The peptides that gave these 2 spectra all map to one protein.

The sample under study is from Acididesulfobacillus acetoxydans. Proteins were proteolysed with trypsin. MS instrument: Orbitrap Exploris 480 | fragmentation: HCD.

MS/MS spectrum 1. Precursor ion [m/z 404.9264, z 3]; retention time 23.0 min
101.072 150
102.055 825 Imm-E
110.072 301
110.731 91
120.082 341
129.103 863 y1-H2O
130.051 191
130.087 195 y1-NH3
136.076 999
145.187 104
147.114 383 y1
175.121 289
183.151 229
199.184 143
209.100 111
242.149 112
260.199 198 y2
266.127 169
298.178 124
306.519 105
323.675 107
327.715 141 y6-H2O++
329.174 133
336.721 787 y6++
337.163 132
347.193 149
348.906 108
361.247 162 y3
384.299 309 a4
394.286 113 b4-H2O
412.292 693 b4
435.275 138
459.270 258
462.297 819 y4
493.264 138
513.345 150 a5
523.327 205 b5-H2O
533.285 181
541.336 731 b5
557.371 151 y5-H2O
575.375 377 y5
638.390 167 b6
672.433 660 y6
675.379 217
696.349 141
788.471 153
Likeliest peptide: KLGLEPLTTLK - 99%

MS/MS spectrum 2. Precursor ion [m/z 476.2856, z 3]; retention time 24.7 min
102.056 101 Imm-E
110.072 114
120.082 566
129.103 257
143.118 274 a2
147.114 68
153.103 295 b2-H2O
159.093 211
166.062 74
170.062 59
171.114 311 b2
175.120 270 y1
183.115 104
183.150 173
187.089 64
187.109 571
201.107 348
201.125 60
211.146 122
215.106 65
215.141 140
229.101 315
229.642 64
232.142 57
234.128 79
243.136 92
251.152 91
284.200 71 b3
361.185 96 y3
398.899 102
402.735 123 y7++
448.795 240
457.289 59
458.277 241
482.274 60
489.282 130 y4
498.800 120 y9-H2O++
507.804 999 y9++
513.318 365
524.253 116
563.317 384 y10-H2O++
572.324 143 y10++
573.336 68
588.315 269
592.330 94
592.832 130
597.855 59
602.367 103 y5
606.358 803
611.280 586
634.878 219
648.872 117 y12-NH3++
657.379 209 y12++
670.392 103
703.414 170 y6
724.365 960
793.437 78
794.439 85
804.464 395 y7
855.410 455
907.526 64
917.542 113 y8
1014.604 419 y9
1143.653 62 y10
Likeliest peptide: LGLEPLTTLKADR - 99%

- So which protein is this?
  GTP diphosphokinase (DEACI_2374, A0A8S0XXG4).

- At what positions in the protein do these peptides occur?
  KLGLEPLTTLK (496-506), LGLEPLTTLKADR (497-509).

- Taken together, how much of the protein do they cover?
  Coverage = 14/722 residues = 2%.